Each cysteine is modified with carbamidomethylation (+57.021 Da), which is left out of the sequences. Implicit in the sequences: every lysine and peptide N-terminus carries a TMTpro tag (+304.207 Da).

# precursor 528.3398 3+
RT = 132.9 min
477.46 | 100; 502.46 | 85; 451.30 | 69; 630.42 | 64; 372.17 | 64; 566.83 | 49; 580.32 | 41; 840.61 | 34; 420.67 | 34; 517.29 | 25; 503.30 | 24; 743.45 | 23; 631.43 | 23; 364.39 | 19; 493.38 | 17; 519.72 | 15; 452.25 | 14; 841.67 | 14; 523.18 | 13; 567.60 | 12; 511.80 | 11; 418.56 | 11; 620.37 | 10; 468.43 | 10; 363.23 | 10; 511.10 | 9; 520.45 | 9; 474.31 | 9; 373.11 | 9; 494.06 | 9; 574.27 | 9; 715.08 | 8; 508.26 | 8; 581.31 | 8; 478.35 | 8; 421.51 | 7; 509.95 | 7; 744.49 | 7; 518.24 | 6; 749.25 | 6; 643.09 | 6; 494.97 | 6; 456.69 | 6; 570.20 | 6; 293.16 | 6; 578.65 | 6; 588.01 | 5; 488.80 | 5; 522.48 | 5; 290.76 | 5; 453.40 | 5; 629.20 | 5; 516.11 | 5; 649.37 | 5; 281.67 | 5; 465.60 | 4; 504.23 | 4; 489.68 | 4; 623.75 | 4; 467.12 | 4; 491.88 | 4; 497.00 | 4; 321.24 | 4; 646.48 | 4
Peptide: LIVPIYEK
Confidence: very high
Elemental formula: C64[13C]14H129N11[15N]4O18
Calculated monoisotopic mass: 1581.9991 Da
Explained intensity: 66%
Cleavages seen: 5 of 7
From protein: Dedicator of cytokinesis protein 11 (DOCK11, Q5JSL3)
Protein positions: 1721-1728
Annotation: 364.39 = b4^2, 372.17 = y3^2, 420.67 = b5^2, 451.30 = y1, 452.25 = y1 M+1, 468.43 = y5-18^2, 477.46 = y5^2, 493.38 = b6-18^2, 502.46 = b6^2, 566.83 = b7^2, 580.32 = y2, 581.31 = y2 M+1, 630.42 = b3, 631.43 = b3 M+1, 743.45 = y3, 744.49 = y3 M+1, 840.61 = b5, 841.67 = b5 M+1

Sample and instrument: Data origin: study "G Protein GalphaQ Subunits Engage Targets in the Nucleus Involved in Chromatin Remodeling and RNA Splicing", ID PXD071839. Origin (species): Homo sapiens. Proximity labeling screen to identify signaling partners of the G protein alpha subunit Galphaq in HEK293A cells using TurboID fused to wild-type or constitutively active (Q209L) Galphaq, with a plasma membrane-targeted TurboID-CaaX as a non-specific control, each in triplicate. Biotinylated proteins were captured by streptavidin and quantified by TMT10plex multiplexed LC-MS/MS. Sample details: strain: HEK293A; material: cells; extract: streptavidin pulldown of biotinylated proteins; multiplexed conditions: Galphaq(Q209L)-TurboID, Galphaq(wild type)-TurboID, TurboID-CaaX control. The proteins underwent trypsin digestion. Instrument: Orbitrap Fusion; fragmentation: CID. Expect fragment mass errors of up to 0.5 m/z.